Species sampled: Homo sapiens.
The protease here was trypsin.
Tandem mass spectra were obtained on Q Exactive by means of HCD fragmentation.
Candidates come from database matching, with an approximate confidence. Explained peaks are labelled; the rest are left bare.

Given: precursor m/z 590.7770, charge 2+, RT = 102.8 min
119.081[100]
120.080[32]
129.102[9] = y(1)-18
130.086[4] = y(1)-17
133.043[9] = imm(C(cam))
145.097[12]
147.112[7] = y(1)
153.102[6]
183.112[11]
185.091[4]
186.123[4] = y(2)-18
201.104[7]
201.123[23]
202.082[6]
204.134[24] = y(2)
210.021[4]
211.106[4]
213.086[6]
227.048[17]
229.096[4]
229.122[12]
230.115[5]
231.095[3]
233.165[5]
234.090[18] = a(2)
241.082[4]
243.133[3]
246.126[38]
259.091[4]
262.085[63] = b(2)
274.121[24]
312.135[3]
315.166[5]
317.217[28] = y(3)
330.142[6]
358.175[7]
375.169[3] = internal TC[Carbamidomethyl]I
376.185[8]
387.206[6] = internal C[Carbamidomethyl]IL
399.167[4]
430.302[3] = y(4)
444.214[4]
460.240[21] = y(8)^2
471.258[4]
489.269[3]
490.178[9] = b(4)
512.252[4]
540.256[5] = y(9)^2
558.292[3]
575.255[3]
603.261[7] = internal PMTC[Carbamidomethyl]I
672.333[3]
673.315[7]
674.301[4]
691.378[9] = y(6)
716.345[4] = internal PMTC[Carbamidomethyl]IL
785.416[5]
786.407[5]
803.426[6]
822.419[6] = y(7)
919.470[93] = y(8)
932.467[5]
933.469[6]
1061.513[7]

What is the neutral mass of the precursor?
A neutral mass of 1179.539 Da follows from (m/z − 1.00728) × 2.

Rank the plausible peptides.
#1 TC[Carbamidomethyl]PMTC[Carbamidomethyl]ILGK (very high, 99%)

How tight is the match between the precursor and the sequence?
Calculated m/z 590.7798 implies an error of -4.7 ppm.